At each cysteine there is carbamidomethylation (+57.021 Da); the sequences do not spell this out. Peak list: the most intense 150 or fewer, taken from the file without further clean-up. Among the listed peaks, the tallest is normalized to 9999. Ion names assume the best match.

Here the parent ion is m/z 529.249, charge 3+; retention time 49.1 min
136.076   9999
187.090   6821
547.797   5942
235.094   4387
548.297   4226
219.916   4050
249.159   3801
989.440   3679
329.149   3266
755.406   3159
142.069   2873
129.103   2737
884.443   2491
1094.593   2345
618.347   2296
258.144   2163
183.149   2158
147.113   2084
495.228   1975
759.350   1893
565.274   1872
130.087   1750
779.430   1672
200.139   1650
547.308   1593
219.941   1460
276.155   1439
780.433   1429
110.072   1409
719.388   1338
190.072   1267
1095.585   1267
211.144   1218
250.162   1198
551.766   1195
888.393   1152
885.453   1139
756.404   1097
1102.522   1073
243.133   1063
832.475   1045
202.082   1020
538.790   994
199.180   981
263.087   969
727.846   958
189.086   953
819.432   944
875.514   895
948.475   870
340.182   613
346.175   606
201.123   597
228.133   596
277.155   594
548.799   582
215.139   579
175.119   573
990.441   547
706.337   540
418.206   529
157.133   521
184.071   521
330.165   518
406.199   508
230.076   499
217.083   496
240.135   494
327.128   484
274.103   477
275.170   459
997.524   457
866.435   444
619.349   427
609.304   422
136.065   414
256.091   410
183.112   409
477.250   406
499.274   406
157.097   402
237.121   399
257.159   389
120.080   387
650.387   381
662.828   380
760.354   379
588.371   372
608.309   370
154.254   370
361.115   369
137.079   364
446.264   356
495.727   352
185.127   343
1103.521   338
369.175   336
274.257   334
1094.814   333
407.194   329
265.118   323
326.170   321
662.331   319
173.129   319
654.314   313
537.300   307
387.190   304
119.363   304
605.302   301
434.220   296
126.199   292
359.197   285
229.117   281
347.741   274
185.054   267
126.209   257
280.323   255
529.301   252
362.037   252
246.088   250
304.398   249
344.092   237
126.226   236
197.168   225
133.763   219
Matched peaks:
m/z 547.797: y10++
m/z 235.094: a2+
m/z 548.297: y10++ M+1
m/z 755.406: y7+
m/z 129.103: y1-H2O+
m/z 884.443: y8+
m/z 1094.593: y10+
m/z 618.347: y6+
m/z 258.144: y2-H2O+
m/z 147.113: y1+
m/z 130.087: y1-NH3+
m/z 547.308: y5+
m/z 276.155: y2+
m/z 110.072: H immonium
m/z 885.453: y8+ M+1
m/z 756.404: y7+ M+1
m/z 538.790: y10-H2O++
m/z 263.087: b2+
m/z 727.846: y13++
m/z 548.799: y10++ M+2
m/z 327.128: int(NDP)
m/z 997.524: y9+
m/z 866.435: y8-H2O+
m/z 619.349: y6+ M+1
m/z 499.274: y9++
m/z 662.828: y12++ M+1
m/z 361.115: int(MND)
m/z 446.264: y4+
m/z 326.170: int(DPL)
m/z 662.331: y12++
m/z 605.302: y11++
m/z 434.220: y8-NH3++
Suggested sequence: MMNDPLEHATGIEK
Match confidence: high
Modifications: none | Molecular formula: C66H108N18O23S2 | Explained intensity: 35% | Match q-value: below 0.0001 | Precursor neutral mass: 1584.725 Da

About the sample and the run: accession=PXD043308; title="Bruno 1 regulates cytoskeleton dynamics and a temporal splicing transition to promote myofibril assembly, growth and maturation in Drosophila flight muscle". The biological source of the sample is Drosophila melanogaster. The sample: material: flight muscle. The digest was prepared with trypsin. Acquired on Q Exactive HF with HCD.